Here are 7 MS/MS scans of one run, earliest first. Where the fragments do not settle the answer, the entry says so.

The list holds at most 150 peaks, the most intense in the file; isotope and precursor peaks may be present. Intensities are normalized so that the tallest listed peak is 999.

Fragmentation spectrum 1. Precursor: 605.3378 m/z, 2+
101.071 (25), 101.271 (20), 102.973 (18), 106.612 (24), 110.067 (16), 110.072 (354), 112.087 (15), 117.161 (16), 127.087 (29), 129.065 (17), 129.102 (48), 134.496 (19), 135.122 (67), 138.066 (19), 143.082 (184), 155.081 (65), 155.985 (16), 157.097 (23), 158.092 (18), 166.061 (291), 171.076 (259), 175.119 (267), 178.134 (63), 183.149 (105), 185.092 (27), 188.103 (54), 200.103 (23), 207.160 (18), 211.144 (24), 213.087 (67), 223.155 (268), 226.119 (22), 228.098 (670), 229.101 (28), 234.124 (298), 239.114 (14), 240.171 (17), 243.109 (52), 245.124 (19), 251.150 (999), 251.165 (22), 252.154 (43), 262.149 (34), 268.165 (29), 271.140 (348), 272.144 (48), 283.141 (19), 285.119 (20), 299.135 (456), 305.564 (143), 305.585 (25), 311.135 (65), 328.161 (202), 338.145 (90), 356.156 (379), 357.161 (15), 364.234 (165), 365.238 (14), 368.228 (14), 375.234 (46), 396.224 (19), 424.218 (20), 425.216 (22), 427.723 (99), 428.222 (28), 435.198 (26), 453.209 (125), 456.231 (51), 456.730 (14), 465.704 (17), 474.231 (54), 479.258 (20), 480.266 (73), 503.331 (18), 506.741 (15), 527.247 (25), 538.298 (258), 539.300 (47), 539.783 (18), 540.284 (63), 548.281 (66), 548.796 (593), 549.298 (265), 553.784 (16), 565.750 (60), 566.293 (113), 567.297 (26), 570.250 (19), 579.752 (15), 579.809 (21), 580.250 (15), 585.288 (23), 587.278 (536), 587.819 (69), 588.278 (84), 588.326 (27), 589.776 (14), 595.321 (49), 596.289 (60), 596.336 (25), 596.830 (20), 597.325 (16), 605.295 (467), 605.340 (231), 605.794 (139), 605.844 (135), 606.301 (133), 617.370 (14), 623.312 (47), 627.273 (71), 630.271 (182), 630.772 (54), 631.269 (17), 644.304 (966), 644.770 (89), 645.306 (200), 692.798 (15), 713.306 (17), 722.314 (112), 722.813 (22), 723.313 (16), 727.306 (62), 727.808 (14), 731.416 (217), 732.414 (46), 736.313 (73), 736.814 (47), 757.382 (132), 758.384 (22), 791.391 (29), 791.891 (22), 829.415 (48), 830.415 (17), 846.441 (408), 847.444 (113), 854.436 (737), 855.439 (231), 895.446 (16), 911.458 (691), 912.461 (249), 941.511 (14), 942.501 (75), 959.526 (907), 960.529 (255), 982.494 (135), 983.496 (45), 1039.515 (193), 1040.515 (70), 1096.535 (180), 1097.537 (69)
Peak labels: [(175.12, "y1"), (262.15, "y2"), (375.23, "y3"), (503.33, "y4"), (617.37, "y5"), (731.42, "y6"), (846.44, "y7"), (959.53, "y8"), (480.27, "y8 2+"), (548.80, "y9 2+"), (251.15, "b2"), (364.23, "b3"), (479.26, "b4"), (158.09, "y1-NH3"), (245.12, "y2-NH3"), (829.42, "y7-NH3"), (941.51, "y8-H2O"), (942.50, "y8-NH3"), (540.28, "y9-NH3 2+"), (223.16, "a2"), (596.34, "prec-H2O 2+"), (596.83, "prec-NH3 2+"), (605.34, "prec 2+"), (110.07, "imm(H)"), (112.09, "imm(R-NH3)"), (252.15, "b2 isotope"), (365.24, "b3 isotope"), (549.30, "y9 2+ isotope"), (605.84, "prec 2+ isotope"), (732.41, "y6 isotope"), (830.42, "y7-NH3 isotope"), (847.44, "y7 isotope"), (960.53, "y8 isotope")]
Candidate peptides:
1. LHLDNNKLSR | 99%
Monoisotopic mass: 1208.6626 Da | Error: -1.3 ppm | Residues the ladder does not order: none

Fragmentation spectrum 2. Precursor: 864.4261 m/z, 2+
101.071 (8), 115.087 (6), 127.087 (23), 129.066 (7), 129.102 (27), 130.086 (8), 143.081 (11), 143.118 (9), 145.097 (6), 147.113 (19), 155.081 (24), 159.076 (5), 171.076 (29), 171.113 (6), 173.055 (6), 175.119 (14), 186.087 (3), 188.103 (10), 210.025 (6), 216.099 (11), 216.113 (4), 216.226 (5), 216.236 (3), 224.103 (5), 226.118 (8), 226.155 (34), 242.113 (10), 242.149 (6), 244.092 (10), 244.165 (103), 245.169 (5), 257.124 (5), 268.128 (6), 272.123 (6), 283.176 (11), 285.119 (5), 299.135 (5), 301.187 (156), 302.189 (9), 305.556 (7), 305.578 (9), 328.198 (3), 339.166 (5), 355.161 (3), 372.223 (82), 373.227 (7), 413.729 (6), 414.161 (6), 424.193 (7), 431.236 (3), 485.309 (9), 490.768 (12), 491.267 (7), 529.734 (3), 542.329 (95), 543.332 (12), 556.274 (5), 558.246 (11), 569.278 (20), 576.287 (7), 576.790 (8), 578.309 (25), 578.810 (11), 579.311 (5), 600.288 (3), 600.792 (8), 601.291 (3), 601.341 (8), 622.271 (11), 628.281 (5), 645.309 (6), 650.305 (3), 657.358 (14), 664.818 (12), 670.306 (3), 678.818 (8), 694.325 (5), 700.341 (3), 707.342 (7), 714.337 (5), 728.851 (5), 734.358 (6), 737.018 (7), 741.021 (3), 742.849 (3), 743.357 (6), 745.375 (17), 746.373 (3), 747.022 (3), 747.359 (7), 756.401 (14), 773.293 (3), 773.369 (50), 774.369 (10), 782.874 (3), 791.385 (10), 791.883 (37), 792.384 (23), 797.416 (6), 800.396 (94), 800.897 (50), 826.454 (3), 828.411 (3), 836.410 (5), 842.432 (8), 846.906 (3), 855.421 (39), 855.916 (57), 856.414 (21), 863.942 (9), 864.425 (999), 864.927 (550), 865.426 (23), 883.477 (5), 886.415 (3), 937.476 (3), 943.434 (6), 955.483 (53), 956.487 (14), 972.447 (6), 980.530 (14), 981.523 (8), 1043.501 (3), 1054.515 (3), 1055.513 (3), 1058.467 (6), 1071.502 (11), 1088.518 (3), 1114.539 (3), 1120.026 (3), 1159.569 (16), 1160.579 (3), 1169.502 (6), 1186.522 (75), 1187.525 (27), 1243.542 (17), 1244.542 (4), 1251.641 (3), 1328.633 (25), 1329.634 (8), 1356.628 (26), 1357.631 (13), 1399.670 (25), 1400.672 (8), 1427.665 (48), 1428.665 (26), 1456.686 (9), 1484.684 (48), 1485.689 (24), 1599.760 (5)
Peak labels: [(147.11, "y1"), (244.17, "y2"), (301.19, "y3"), (372.22, "y4"), (485.31, "y5"), (542.33, "y6"), (657.36, "y7"), (842.43, "y9"), (955.48, "y10"), (1159.57, "y12"), (800.40, "y16 2+"), (129.07, "b2"), (242.11, "b3"), (299.14, "b4"), (569.28, "b6"), (773.37, "b8"), (886.42, "b9"), (943.43, "b10"), (1071.50, "b11"), (1186.52, "b12"), (1243.54, "b13"), (622.27, "b13 2+"), (1356.63, "b14"), (678.82, "b14 2+"), (1427.67, "b15"), (714.34, "b15 2+"), (1484.68, "b16"), (742.85, "b16 2+"), (129.10, "y1-H2O"), (130.09, "y1-NH3"), (226.16, "y2-H2O"), (283.18, "y3-H2O"), (937.48, "y10-H2O"), (791.88, "y16-NH3 2+"), (224.10, "b3-H2O"), (1169.50, "b12-NH3"), (670.31, "b14-NH3 2+"), (101.07, "a2"), (745.38, "a8"), (1043.50, "a11"), (1328.63, "a14"), (1399.67, "a15"), (1456.69, "a16"), (855.42, "prec-H2O 2+"), (855.92, "prec-NH3 2+"), (864.43, "prec 2+"), (127.09, "int. GP-CO"), (143.08, "int. P[+15.9949]G-CO"), (143.12, "int. GL-CO"), (155.08, "int. GP"), (171.08, "int. P[+15.9949]G"), (171.11, "int. GL"), (173.06, "int. DG"), (186.09, "int. GQ"), (216.10, "int. QD-CO"), (226.12, "int. AGP"), (242.15, "int. GLA"), (244.09, "int. QD"), (285.12, "int. P[+15.9949]GN"), (414.16, "int. P[+15.9949]GQD"), (645.31, "int. P[+15.9949]GNRGF"), (245.17, "y2 isotope"), (302.19, "y3 isotope"), (373.23, "y4 isotope"), (543.33, "y6 isotope"), (746.37, "a8 isotope"), (774.37, "b8 isotope"), (792.38, "y16-NH3 2+ isotope"), (800.90, "y16 2+ isotope"), (856.41, "prec-NH3 2+ isotope"), (864.93, "prec 2+ isotope"), (865.43, "prec 2+ 2nd isotope"), (956.49, "y10 isotope"), (1160.58, "y12 isotope"), (1187.53, "b12 isotope"), (1244.54, "b13 isotope"), (1329.63, "a14 isotope"), (1357.63, "b14 isotope"), (1400.67, "a15 isotope"), (1428.67, "b15 isotope"), (1485.69, "b16 isotope")]
Candidate peptides:
1. GAP[+15.9949]GNRGFP[+15.9949]GQDGLAGPK | 75%
2. something unlisted | 25%

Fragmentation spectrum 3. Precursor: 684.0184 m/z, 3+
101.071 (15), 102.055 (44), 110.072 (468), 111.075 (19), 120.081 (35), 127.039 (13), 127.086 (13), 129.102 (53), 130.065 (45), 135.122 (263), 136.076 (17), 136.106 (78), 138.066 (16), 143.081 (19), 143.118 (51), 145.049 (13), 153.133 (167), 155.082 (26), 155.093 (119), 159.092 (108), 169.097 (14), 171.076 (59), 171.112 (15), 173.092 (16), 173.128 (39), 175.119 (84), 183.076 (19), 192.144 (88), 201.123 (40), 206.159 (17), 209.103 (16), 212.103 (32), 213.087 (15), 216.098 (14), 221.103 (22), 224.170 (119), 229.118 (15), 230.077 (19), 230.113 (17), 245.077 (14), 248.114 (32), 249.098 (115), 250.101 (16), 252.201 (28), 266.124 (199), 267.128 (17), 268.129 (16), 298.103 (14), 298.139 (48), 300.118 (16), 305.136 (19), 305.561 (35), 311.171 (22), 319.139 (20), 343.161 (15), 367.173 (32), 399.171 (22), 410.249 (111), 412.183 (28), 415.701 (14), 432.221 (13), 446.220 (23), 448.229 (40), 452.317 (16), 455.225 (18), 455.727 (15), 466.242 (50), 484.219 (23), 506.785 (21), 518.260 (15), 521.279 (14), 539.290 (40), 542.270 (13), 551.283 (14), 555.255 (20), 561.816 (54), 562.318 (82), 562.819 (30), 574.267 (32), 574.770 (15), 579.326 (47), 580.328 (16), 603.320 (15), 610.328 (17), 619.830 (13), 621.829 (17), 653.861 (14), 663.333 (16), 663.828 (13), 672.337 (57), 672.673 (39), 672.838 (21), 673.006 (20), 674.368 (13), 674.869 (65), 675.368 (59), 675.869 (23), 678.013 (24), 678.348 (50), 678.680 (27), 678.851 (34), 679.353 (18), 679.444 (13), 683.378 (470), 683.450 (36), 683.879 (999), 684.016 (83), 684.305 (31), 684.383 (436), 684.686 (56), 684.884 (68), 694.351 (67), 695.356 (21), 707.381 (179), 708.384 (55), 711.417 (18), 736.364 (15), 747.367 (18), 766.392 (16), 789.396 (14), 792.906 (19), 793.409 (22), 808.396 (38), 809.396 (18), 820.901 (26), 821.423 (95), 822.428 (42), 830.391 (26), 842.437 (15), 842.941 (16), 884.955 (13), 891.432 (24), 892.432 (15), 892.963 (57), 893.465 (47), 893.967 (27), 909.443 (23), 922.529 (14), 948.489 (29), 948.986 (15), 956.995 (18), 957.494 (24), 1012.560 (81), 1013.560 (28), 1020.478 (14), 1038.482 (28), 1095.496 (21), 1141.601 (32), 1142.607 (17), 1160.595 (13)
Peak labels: [(153.13, "y1"), (224.17, "y2"), (410.25, "y3"), (539.29, "y4"), (610.33, "y5"), (707.38, "y6"), (821.42, "y7"), (1012.56, "y9"), (506.79, "y9 2+"), (1141.60, "y10"), (621.83, "y11 2+"), (736.36, "y13 2+"), (792.91, "y14 2+"), (842.44, "y15 2+"), (892.96, "y16 2+"), (957.00, "y17 2+"), (266.12, "b2"), (367.17, "b3"), (466.24, "b4"), (579.33, "b5"), (694.35, "b6"), (808.40, "b7"), (909.44, "b8"), (455.23, "b8 2+"), (1038.48, "b9"), (1095.50, "b10"), (672.34, "b12 2+"), (820.90, "b15 2+"), (135.12, "y1-H2O"), (136.11, "y1-NH3"), (206.16, "y2-H2O"), (521.28, "y4-H2O"), (248.11, "b2-H2O"), (249.10, "b2-NH3"), (448.23, "b4-H2O"), (891.43, "b8-H2O"), (446.22, "b8-H2O 2+"), (1020.48, "b9-H2O"), (663.33, "b12-H2O 2+"), (678.01, "prec-H2O 3+"), (678.35, "prec-NH3 3+"), (684.02, "prec 3+"), (169.10, "int. PA"), (173.13, "int. TV-CO"), (192.14, "int. GK[+6.0201]"), (201.12, "int. TV"), (212.10, "int. NP"), (216.10, "int. NT"), (229.12, "int. LD"), (230.08, "int. DN"), (230.11, "int. QT"), (298.14, "int. PAE"), (343.16, "int. LDN"), (412.18, "int. NPAE"), (484.22, "int. PAEW"), (555.26, "int. PAEWA"), (101.07, "imm(Q)"), (102.06, "imm(E)"), (110.07, "imm(H)"), (159.09, "imm(W)"), (111.08, "imm(H) isotope"), (250.10, "b2-NH3 isotope"), (267.13, "b2 isotope"), (455.73, "b8 2+ isotope"), (580.33, "b5 isotope"), (672.84, "b12 2+ isotope"), (678.68, "prec-NH3 3+ isotope"), (695.36, "b6 isotope"), (708.38, "y6 isotope"), (793.41, "y14 2+ isotope"), (809.40, "b7 isotope"), (822.43, "y7 isotope"), (842.94, "y15 2+ isotope"), (892.43, "b8-H2O isotope"), (893.47, "y16 2+ isotope"), (893.97, "y16 2+ 2nd isotope"), (957.49, "y17 2+ isotope"), (1013.56, "y9 isotope"), (1142.61, "y10 isotope")]
Candidate peptides:
1. HQTVLDNTEGK[+6.0201]NPAEWAK[+6.0201] | 99%
Monoisotopic mass: 2049.0318 Da | Error: +0.8 ppm | Residues the ladder does not order: none

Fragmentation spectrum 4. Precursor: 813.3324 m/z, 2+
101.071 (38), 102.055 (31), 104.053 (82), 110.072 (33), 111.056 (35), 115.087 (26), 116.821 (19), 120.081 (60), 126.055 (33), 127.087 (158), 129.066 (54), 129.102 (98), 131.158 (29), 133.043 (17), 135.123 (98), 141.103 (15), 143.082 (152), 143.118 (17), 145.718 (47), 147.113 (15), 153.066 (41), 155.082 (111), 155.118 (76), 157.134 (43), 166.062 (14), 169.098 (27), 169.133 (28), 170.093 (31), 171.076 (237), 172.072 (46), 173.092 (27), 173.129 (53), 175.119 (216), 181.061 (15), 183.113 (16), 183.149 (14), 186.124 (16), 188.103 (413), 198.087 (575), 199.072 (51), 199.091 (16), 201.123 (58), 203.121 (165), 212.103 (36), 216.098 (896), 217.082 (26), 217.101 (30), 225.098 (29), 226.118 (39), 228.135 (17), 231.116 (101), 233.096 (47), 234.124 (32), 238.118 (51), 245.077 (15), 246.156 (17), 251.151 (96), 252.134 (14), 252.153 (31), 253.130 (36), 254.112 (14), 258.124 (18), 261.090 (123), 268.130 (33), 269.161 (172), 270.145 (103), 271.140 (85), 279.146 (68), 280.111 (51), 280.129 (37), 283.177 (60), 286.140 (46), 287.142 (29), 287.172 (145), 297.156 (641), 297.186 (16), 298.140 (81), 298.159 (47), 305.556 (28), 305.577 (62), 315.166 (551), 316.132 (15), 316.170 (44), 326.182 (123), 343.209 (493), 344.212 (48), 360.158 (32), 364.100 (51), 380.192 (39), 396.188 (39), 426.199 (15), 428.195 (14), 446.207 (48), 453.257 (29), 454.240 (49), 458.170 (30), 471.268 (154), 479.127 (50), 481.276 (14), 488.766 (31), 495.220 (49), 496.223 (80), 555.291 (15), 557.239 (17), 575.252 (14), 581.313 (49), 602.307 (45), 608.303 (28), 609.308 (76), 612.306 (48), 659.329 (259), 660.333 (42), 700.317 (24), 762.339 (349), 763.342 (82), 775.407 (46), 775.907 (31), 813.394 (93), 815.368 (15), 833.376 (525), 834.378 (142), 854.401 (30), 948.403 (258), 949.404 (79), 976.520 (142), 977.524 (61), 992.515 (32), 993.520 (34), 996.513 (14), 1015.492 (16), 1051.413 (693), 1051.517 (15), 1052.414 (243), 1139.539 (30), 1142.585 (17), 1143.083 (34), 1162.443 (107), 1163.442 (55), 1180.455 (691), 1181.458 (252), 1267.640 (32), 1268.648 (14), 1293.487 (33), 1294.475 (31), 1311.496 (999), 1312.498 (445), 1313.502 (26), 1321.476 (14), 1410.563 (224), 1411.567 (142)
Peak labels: [(175.12, "y1"), (246.16, "y2"), (343.21, "y3"), (471.27, "y4"), (602.31, "y5"), (659.33, "y6"), (762.34, "y7"), (833.38, "y8"), (948.40, "y9"), (1051.41, "y10"), (1180.46, "y11"), (1311.50, "y12"), (1410.56, "y13"), (216.10, "b2"), (315.17, "b3"), (446.21, "b4"), (575.25, "b5"), (326.18, "y3-NH3"), (453.26, "y4-H2O"), (454.24, "y4-NH3"), (1162.44, "y11-H2O"), (1293.49, "y12-H2O"), (1294.48, "y12-NH3"), (198.09, "b2-H2O"), (199.07, "b2-NH3"), (297.16, "b3-H2O"), (298.14, "b3-NH3"), (428.20, "b4-H2O"), (557.24, "b5-H2O"), (188.10, "a2"), (287.17, "a3"), (141.10, "int. PA-CO"), (169.10, "int. PA"), (173.13, "int. TV-CO"), (183.11, "int. TV-H2O"), (201.12, "int. TV"), (203.12, "int. VM-CO"), (226.12, "int. QP"), (231.12, "int. VM"), (233.10, "int. ME-CO"), (261.09, "int. ME"), (360.16, "int. VME"), (364.10, "int. MEC"), (479.13, "int. MECD"), (101.07, "imm(Q)"), (102.06, "imm(E)"), (104.05, "imm(M)"), (199.09, "b2-H2O isotope"), (217.10, "b2 isotope"), (298.16, "b3-H2O isotope"), (316.17, "b3 isotope"), (344.21, "y3 isotope"), (660.33, "y6 isotope"), (763.34, "y7 isotope"), (834.38, "y8 isotope"), (949.40, "y9 isotope"), (1052.41, "y10 isotope"), (1163.44, "y11-H2O isotope"), (1181.46, "y11 isotope"), (1312.50, "y12 isotope"), (1313.50, "y12 2nd isotope"), (1411.57, "y13 isotope")]
Candidate peptides:
1. NTVMECDACGMQPAR | 99%
Monoisotopic mass: 1624.6466 Da | Error: +2.2 ppm | Residues the ladder does not order: N1-T2

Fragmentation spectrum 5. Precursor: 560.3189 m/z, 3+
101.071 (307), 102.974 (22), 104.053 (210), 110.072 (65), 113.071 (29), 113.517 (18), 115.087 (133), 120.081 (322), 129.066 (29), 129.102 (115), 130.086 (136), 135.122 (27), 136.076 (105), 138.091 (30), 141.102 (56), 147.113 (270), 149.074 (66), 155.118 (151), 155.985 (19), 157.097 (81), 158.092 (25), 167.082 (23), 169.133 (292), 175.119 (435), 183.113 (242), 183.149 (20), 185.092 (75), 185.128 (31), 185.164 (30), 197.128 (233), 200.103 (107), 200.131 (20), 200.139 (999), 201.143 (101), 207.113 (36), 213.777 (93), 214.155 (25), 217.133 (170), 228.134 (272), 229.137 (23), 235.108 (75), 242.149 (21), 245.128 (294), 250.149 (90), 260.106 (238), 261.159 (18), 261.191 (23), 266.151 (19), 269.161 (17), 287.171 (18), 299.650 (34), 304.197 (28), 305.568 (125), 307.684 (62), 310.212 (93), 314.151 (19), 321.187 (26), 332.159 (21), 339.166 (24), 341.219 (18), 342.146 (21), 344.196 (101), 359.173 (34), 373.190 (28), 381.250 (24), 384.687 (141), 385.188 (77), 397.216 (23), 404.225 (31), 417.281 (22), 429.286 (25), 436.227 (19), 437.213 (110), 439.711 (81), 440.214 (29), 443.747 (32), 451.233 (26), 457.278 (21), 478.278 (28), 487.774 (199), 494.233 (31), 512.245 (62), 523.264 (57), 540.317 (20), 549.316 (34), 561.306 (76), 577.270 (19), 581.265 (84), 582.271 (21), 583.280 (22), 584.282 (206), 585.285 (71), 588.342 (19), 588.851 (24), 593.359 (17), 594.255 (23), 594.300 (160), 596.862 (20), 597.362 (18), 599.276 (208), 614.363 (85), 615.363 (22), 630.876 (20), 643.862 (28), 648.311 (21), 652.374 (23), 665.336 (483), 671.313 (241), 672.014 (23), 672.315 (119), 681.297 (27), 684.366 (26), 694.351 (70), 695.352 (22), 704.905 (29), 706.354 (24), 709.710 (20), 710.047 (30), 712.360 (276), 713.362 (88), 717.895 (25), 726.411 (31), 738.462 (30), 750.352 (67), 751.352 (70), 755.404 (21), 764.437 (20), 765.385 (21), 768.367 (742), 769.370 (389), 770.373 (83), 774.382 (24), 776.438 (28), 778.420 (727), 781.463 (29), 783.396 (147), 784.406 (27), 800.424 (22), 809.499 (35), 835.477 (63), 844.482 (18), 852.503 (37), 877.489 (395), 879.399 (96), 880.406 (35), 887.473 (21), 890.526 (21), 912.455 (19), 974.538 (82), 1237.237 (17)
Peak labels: [(147.11, "y1"), (304.20, "y2"), (417.28, "y3"), (781.46, "y6"), (852.50, "y7"), (540.32, "y9 2+"), (596.86, "y10 2+"), (726.41, "y12 2+"), (228.13, "b2"), (359.17, "b3"), (129.10, "y1-H2O"), (130.09, "y1-NH3"), (287.17, "y2-NH3"), (764.44, "y6-NH3"), (835.48, "y7-NH3"), (588.34, "y10-NH3 2+"), (652.37, "y11-NH3 2+"), (717.90, "y12-NH3 2+"), (342.15, "b3-NH3"), (200.14, "a2"), (101.07, "imm(Q)"), (104.05, "imm(M)"), (110.07, "imm(H)"), (201.14, "a2 isotope"), (229.14, "b2 isotope"), (597.36, "y10 2+ isotope")]
Candidate peptides:
1. NLMQLNLAHNILR[+0.9840]K | 50%
2. something unlisted | 50%

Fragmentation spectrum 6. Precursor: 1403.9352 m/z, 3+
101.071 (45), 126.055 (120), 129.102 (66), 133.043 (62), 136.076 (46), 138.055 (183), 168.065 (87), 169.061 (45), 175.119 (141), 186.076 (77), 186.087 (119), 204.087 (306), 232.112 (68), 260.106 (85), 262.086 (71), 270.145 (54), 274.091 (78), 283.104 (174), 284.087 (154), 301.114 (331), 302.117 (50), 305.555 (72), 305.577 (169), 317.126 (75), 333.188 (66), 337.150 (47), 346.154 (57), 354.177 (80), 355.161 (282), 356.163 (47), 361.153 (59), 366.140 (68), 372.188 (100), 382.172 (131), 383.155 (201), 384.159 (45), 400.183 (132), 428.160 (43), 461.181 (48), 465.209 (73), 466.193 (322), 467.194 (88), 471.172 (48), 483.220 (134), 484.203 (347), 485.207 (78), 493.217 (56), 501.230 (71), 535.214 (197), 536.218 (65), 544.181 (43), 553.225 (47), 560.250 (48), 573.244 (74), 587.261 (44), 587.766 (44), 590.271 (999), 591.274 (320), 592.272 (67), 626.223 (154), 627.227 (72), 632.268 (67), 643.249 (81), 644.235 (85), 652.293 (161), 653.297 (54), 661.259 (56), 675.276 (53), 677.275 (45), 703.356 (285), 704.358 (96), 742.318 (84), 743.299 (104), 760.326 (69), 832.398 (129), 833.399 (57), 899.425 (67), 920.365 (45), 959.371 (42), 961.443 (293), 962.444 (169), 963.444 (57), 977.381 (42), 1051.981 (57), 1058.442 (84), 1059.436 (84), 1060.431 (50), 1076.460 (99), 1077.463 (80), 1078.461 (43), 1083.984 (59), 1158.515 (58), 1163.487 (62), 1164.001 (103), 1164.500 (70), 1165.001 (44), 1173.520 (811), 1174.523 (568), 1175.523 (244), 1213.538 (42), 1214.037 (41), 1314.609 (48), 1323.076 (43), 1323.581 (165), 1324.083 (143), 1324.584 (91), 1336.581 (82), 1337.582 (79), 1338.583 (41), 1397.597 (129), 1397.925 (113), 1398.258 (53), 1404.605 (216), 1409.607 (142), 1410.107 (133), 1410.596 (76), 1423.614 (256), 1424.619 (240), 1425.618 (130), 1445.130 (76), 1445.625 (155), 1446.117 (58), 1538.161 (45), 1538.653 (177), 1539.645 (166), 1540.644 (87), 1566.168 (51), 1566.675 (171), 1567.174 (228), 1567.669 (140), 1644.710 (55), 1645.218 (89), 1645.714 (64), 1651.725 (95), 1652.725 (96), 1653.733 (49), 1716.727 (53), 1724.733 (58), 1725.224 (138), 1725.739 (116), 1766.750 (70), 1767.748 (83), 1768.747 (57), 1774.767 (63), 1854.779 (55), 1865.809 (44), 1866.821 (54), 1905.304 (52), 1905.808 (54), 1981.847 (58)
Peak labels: [(175.12, "y1"), (333.19, "y3"), (493.22, "y4"), (590.27, "y5"), (703.36, "y6"), (832.40, "y7"), (961.44, "y8"), (1173.52, "y10"), (587.26, "y10 2+"), (1336.58, "y11"), (1423.61, "y12"), (1538.65, "y13"), (1651.73, "y14"), (1766.75, "y15"), (1865.81, "y16"), (1323.08, "y23 2+"), (186.09, "b2"), (301.11, "b3"), (400.18, "b4"), (501.23, "b5"), (661.26, "b6"), (760.33, "b7"), (920.37, "b8"), (977.38, "b9"), (1076.46, "b10"), (1566.17, "b29 2+"), (573.24, "y5-NH3"), (169.06, "b2-NH3"), (283.10, "b3-H2O"), (284.09, "b3-NH3"), (382.17, "b4-H2O"), (383.16, "b4-NH3"), (483.22, "b5-H2O"), (484.20, "b5-NH3"), (643.25, "b6-H2O"), (644.24, "b6-NH3"), (742.32, "b7-H2O"), (743.30, "b7-NH3"), (959.37, "b9-H2O"), (1058.44, "b10-H2O"), (101.07, "a1"), (372.19, "a4"), (232.11, "int. C[+57.0215]V-CO"), (260.11, "int. C[+57.0215]V"), (262.09, "int. TC[+57.0215]"), (317.13, "int. VC[+57.0215]G"), (346.15, "int. C[+57.0215]GK"), (361.15, "int. VTC[+57.0215]"), (461.18, "int. C[+57.0215]GKD"), (471.17, "int. PDEE"), (133.04, "imm(C(cam))"), (136.08, "imm(Y)"), (302.12, "b3 isotope"), (384.16, "b4-NH3 isotope"), (485.21, "b5-NH3 isotope"), (587.77, "y10 2+ isotope"), (591.27, "y5 isotope"), (592.27, "y5 2nd isotope"), (704.36, "y6 isotope"), (833.40, "y7 isotope"), (962.44, "y8 isotope"), (963.44, "y8 2nd isotope"), (1059.44, "b10-H2O isotope"), (1060.43, "b10-H2O 2nd isotope"), (1077.46, "b10 isotope"), (1078.46, "b10 2nd isotope"), (1174.52, "y10 isotope"), (1175.52, "y10 2nd isotope"), (1323.58, "y23 2+ isotope"), (1324.08, "y23 2+ 2nd isotope"), (1324.58, "y23 2+ 3rd isotope"), (1337.58, "y11 isotope"), (1338.58, "y11 2nd isotope"), (1424.62, "y12 isotope"), (1425.62, "y12 2nd isotope"), (1539.65, "y13 isotope"), (1540.64, "y13 2nd isotope"), (1566.68, "b29 2+ isotope"), (1567.17, "b29 2+ 2nd isotope"), (1567.67, "b29 2+ 3rd isotope"), (1652.73, "y14 isotope"), (1653.73, "y14 2nd isotope"), (1767.75, "y15 isotope"), (1768.75, "y15 2nd isotope"), (1866.82, "y16 isotope")]
Candidate peptides:
1. QGDVTC[+57.0215]VC[+57.0215]GVGWAGDGYVC[+57.0215]GKDVDIDSYPDEELPC[+57.0215]SAR with an M+3 precursor | 99%
Monoisotopic mass: 4205.7711 Da | Residues the ladder does not order: Q1-G2, G11-D15, G16-D22, S36-A37

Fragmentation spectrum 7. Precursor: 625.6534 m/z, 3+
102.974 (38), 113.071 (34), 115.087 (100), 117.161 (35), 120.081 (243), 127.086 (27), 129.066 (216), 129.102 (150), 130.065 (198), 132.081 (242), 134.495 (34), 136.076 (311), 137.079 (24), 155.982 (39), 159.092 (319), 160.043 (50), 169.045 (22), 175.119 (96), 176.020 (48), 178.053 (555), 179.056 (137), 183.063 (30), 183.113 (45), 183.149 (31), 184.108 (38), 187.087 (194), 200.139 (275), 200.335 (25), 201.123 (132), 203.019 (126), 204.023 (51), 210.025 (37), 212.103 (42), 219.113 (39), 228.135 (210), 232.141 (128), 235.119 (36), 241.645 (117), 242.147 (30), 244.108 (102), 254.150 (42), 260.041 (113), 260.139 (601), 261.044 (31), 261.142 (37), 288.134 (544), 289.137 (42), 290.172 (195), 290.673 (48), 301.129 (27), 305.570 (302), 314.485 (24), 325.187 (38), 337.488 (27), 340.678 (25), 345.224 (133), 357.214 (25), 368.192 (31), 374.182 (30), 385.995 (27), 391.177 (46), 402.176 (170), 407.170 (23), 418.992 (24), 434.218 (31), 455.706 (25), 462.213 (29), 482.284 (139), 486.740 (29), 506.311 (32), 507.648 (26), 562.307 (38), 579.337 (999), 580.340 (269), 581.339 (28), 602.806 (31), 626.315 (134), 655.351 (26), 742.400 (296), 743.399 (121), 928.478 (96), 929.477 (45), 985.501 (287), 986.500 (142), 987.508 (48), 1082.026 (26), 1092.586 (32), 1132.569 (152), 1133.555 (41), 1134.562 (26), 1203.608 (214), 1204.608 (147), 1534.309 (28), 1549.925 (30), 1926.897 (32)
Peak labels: [(175.12, "y1"), (232.14, "y2"), (345.22, "y3"), (482.28, "y4"), (241.65, "y4 2+"), (579.34, "y5"), (290.17, "y5 2+"), (742.40, "y6"), (928.48, "y7"), (985.50, "y8"), (1132.57, "y9"), (1203.61, "y10"), (288.13, "b2"), (1133.56, "b9"), (562.31, "y5-NH3"), (260.14, "a2"), (219.11, "int. AF"), (235.12, "int. PH"), (244.11, "int. GW"), (391.18, "int. FGW"), (407.17, "int. GWY"), (462.21, "int. AFGW"), (120.08, "imm(F)"), (136.08, "imm(Y)"), (159.09, "imm(W)"), (137.08, "imm(Y) isotope"), (242.15, "y4 2+ isotope"), (261.14, "a2 isotope"), (289.14, "b2 isotope"), (290.67, "y5 2+ isotope"), (580.34, "y5 isotope"), (581.34, "y5 2nd isotope"), (743.40, "y6 isotope"), (929.48, "y7 isotope"), (986.50, "y8 isotope"), (987.51, "y8 2nd isotope"), (1134.56, "b9 isotope"), (1204.61, "y10 isotope")]
Candidate peptides:
1. TWN[+0.9840]LRAFGWYPHLGR | 90%
Monoisotopic mass: 1873.9376 Da | Error: +0.4 ppm | Residues the ladder does not order: T1-W2, N3-R5

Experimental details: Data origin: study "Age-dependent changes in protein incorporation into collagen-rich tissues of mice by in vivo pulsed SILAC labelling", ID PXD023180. The material is from Mus musculus. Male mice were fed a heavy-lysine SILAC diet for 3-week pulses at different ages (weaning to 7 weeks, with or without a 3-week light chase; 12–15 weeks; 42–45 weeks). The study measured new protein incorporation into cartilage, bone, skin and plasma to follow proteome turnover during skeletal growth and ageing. Sample conditions: treatment: pulsed SILAC heavy lysine diet. The peptides come from proteins digested with trypsin. Fragmentation was carried out by HCD.